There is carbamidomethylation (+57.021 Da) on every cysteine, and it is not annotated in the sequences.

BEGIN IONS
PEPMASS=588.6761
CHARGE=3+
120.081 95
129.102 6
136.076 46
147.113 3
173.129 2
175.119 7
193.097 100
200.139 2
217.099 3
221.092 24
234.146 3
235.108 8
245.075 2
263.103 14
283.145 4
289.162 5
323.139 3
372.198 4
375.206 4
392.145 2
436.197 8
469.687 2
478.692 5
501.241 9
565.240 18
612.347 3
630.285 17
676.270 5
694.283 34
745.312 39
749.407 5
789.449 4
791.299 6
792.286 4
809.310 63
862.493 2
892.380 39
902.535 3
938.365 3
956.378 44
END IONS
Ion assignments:
129.102 → y1-H2O
147.113 → y1
200.139 → a2
234.146 → y2
375.206 → b6 2+
612.347 → b5
749.407 → b6
789.449 → y7
862.493 → b7
902.535 → y8
Best candidate: NLLRN[Deamidated]HIIKDQLASK (0.55); or N[Deamidated]LLRNHIIKDQLASK (0.30)
Positional isomers that this scan does not fully resolve.
Protein match: Transforming growth factor-beta-induced protein ig-h3 (TGFBI, Q15582); Position in protein: 433-447; Observed mass: 1763.006 Da

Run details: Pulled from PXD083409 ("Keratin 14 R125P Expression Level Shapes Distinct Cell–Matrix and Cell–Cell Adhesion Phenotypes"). Sample from Homo sapiens. Sample conditions: material: integrin adhesion complexes from keratinocytes; time: 72 h culture; extract: DTBP-crosslinked integrin adhesion complex isolation, in-gel trypsin digestion. The digestion used trypsin. MS used: Q Exactive HF.